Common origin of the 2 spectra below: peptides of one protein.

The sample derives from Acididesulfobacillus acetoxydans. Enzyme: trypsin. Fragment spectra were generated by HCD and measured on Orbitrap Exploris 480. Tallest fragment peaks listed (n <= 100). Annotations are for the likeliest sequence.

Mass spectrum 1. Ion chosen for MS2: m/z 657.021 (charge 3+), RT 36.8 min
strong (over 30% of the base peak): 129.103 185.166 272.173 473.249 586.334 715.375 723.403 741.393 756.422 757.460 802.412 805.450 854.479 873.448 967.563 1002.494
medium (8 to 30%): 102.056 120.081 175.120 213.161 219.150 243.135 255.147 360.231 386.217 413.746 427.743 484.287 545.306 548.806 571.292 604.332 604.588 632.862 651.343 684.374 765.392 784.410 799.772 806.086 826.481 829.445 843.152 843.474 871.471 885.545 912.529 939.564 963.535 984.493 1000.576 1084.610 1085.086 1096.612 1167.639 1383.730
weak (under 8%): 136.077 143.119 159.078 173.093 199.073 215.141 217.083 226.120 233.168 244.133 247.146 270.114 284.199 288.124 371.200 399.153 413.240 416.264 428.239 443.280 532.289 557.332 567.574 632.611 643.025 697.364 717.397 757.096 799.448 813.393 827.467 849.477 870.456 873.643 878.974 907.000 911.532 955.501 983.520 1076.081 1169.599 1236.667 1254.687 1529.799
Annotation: 175.12 = y1, 272.17 = y2, 386.22 = y3, 473.25 = y4, 586.33 = y5, 715.38 = y6, 802.41 = y7, 873.45 = y8, 1002.49 = y9, 756.42 = y14^2, 571.29 = b5, 684.37 = b6, 741.39 = b7, 371.20 = b7^2, 854.48 = b8, 427.74 = b8^2, 967.56 = b9, 484.29 = b9^2, 1096.61 = b10, 548.81 = b10^2, 1167.64 = b11, 1254.69 = b12, 1383.73 = b13, 255.15 = y2-NH3, 697.36 = y6-H2O, 1236.67 = b12-H2O, 159.08 = a2, 826.48 = a8, 939.56 = a9, 651.34 = precursor-NH3^3, 199.07 = internal SE-H2O, 215.14 = internal LE-CO, 217.08 = internal SE, 243.14 = internal LE, 284.20 = internal IIG, 413.24 = internal GLLE, 102.06 = imm. E
Best hit: DADRIIGLLEASELSNPR
Chance of being right: 0.99
Apparently also in the isolation window: VIFVNKLDRENANLDKVLEQLR (4+), giving 213.16 = b2, 360.23 = b3, 416.26 = y3, 545.31 = y4, 757.46 = y6

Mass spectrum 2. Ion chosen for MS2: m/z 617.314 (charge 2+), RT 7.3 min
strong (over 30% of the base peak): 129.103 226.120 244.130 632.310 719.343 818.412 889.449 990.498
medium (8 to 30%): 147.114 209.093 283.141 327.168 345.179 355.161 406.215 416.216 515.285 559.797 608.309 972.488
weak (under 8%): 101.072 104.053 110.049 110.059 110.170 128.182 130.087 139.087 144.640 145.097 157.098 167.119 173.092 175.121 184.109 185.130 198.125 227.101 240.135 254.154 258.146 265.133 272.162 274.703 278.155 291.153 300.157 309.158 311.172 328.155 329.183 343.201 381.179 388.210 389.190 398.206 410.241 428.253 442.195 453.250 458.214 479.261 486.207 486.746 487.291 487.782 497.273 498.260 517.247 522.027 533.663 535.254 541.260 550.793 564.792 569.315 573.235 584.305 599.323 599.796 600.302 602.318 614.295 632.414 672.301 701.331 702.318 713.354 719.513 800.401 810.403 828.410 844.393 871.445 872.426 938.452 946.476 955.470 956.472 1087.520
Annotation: 147.11 = y1, 278.16 = y2, 406.22 = y3, 535.25 = y4, 632.31 = y5, 719.34 = y6, 818.41 = y7, 889.45 = y8, 990.50 = y9, 559.80 = y10^2, 244.13 = b2, 345.18 = b3, 416.22 = b4, 515.29 = b5, 258.15 = b5^2, 602.32 = b6, 828.41 = b8, 956.47 = b9, 1087.52 = b10, 129.10 = y1-H2O, 130.09 = y1-NH3, 389.19 = y3-NH3, 517.25 = y4-H2O, 614.30 = y5-H2O, 701.33 = y6-H2O, 702.32 = y6-NH3, 800.40 = y7-H2O, 871.45 = y8-H2O, 872.43 = y8-NH3, 972.49 = y9-H2O, 486.75 = y9-H2O^2, 550.79 = y10-H2O^2, 226.12 = b2-H2O, 227.10 = b2-NH3, 327.17 = b3-H2O, 328.16 = b3-NH3, 398.21 = b4-H2O, 497.27 = b5-H2O, 498.26 = b5-NH3, 584.31 = b6-H2O, 810.40 = b8-H2O, 487.29 = a5, 608.31 = precursor-H2O^2, 145.10 = internal TA-CO, 173.09 = internal TA, 272.16 = internal TAV, 355.16 = internal PEQ, 442.20 = internal SPEQ, 486.21 = internal PEQM, 101.07 = imm. Q, 104.05 = imm. M
Best hit: DKTAVSPEQMK
Chance of being right: 0.99

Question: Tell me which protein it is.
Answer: Septum site-determining protein MinD (DEACI_0055, A0A8S0VVG4).

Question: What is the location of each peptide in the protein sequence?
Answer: DKTAVSPEQMK (93-103), DADRIIGLLEASELSNPR (151-168).

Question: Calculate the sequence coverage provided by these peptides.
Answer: 29 of 264 amino acid residues (11%).